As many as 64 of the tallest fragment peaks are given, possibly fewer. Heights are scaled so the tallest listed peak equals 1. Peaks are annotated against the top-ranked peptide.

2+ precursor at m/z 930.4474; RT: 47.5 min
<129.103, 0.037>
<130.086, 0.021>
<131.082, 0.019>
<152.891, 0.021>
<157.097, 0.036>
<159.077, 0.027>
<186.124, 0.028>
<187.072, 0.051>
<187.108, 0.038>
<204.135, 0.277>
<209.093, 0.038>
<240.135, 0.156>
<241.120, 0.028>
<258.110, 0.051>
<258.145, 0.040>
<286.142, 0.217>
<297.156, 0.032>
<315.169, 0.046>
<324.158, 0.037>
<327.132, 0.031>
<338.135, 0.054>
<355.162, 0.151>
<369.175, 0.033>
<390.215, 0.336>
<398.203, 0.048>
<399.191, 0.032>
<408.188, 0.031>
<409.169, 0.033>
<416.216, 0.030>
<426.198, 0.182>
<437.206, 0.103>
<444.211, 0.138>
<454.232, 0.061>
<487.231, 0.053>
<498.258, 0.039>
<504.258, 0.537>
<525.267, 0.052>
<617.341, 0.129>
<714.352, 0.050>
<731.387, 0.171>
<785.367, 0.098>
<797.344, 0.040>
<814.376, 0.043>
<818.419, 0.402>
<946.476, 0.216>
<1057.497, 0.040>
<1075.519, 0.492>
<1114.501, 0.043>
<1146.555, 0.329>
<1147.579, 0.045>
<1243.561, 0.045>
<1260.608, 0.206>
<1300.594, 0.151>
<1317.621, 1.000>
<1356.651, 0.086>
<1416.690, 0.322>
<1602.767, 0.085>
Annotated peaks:
y2+ +GK 204.14
y3+ +W 390.22
y4+ +N 504.26
y5+ +I 617.34
y6+ +N 731.39
y7+ +S 818.42
y8+ +Q 946.48
y9+ +E 1075.52
y10+ +A 1146.56
y11+ +N 1260.61
y12+ +G 1317.62
y13+ +V 1416.69
y15+ +GE 1602.77
b2+ +AS 159.08
b3+ +V 258.15
b4+ +G 315.17
b5+ +E 444.21
b8+ +VGN 714.35
b13+ 1243.56
b14+ +I 1356.65
y1-H2O+ 129.10
y1-NH3+ 130.09
y2-H2O+ 186.12
y2-NH3+ 187.11
y4-NH3+ 487.23
y12-NH3+ 1300.59
b3-H2O+ 240.14
b4-H2O+ 297.16
b5-H2O+ 426.20
b6-H2O+ 525.27
a2+ 131.08
a5+ 416.22
VG internal 157.10
GE internal 187.07
EQ internal 258.11
VGE internal 286.14
First choice: ASVGEVGNAEQSNINWGK
Match confidence: 0.99
Modifications: none
Calculated monoisotopic mass: 1858.8810 Da
Intensity explained: 85%
Cleavages seen: 15 of 17
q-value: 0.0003
Neutral mass: 1858.880 Da
Order not shown by the fragments: A1-S2, G17-K18

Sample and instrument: The proteins had been digested by trypsin. Which instrument and fragmentation? Q Exactive and HCD.